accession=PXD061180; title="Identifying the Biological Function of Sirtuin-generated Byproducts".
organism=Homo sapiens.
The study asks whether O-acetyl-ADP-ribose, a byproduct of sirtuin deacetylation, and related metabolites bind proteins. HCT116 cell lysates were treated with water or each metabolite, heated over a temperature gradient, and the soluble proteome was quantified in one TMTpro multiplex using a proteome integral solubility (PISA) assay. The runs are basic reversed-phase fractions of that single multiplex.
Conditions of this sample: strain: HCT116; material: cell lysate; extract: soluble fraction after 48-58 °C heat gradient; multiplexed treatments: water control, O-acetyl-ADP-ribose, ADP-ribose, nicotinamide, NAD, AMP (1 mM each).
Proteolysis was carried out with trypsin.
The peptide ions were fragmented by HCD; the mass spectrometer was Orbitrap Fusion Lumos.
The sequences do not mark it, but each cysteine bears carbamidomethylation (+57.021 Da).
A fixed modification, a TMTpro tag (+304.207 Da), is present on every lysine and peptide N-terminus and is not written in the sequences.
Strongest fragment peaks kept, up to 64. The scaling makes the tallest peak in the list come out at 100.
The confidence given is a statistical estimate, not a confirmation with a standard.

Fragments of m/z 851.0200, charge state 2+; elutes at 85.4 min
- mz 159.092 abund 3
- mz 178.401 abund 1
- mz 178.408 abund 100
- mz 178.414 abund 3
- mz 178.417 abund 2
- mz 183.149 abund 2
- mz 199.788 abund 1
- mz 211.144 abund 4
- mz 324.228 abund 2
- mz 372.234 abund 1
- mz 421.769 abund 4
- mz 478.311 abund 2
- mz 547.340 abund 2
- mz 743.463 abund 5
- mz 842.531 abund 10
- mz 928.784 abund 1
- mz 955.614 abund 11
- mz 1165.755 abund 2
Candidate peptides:
* IEPVVLPLLWFA, 90%
Modifications: only the fixed ones; Theoretical neutral mass: 1700.0238 Da; Share of listed intensity explained: 22%; Bonds covered: 5 of 11; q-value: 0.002; Protein: Scavenger receptor class B member 1 (SCARB1, Q8WTV0); Protein's organism: Homo sapiens; Measured neutral mass: 1700.025 Da; Peptide ends: one end was not made by the enzyme; Residues whose order the peaks leave open: I1-E2, P3-V4, P7-L8, L9-A12
Marked peaks: imm(W) (159.092) | LPL internal (324.228) | b2 (547.340) | b4 (743.463) | b5 (842.531) | b6 (955.614) | b8 (1165.755)